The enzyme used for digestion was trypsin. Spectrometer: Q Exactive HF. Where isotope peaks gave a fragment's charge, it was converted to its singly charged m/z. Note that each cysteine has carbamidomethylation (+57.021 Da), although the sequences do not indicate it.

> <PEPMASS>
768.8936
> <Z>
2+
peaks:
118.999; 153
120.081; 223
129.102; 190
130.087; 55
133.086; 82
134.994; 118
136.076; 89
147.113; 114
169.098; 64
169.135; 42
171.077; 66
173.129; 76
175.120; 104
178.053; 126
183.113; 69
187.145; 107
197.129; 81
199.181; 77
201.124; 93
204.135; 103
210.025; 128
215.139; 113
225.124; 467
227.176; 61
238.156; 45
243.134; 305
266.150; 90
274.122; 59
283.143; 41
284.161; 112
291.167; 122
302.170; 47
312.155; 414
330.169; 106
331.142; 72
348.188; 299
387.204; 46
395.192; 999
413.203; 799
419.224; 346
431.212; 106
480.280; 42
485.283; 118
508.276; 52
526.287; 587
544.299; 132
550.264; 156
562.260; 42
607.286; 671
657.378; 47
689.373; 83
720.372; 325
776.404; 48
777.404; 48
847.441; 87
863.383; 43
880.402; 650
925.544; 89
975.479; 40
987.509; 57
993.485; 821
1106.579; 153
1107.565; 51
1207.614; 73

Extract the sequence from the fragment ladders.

Precursor (2+) at m/z 768.8936: neutral mass 1535.773 Da.

y ladder, starting at 19.018 for water plus a proton, read from the C-terminus:
y1 147.113: +128.095 = K
y2 204.135: +57.022 = G
y3 291.167: +87.032 = S
y4 348.188: +57.021 = G
y5 419.224: +71.036 = A
y6 550.264: +131.040 = M
y7 607.286: +57.022 = G
y8 720.372: +113.086 = L/I
y9 880.402: +160.030 = C(+57.02)
y10 993.485: +113.083 = L/I
y11 1106.579: +113.094 = L/I
y12 1207.614: +101.035 = T
From: last y ion; to: whole peptide (MH+); difference: 329.17 = a gap of unknown composition

b ladder, read from the N-terminal end, beginning with a proton (1.007):
b2 243.134: +242.127 = a gap that could be E + L/I, or K + N
b3 330.169: +87.035 = S
b4 431.212: +101.043 = T
b5 544.299: +113.087 = L/I
b6 657.378: +113.079 = L/I
b(n) 987.509: +330.131 = a gap of unknown composition

Combined: {242.127}STLLCLGMAGSGK. These steps give only the mass of each gap. L stands for leucine or isoleucine, which have the same mass.

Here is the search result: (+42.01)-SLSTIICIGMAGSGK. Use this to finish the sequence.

The gap of 242.127 is (+42.01)-SL, calculated 242.127.
Peptide mass: 1535.769 Da (calculated).

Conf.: very high, 99%
Explained peaks: 147.113 y1 +K | 204.135 y2 +G | 291.167 y3 +S | 348.188 y4 +G | 419.224 y5 +A | 550.264 y6 +M | 607.286 y7 +G | 720.372 y8 +I | 880.402 y9 +C | 993.485 y10 +I | 1106.579 y11 +I | 1207.614 y12 +T | 243.134 b2 +(+42.01)-SL | 330.169 b3 +S | 431.212 b4 +T | 544.299 b5 +I | 657.378 b6 +I | 987.509 b9 +CIG | 129.102 y1-H2O | 130.087 y1-NH3 | 863.383 y9-NH3 | 975.479 y10-H2O | 225.124 b2-H2O | 312.155 b3-H2O | 413.203 b4-H2O | 526.287 b5-H2O | 215.139 a2 | 302.170 a3 | 173.129 internal-LS-CO | 183.113 internal-LS-H2O | 199.181 internal-II-CO | 201.124 internal-LS | 227.176 internal-II | 274.122 internal-IC | 331.142 internal-CIG | 387.204 internal-IIC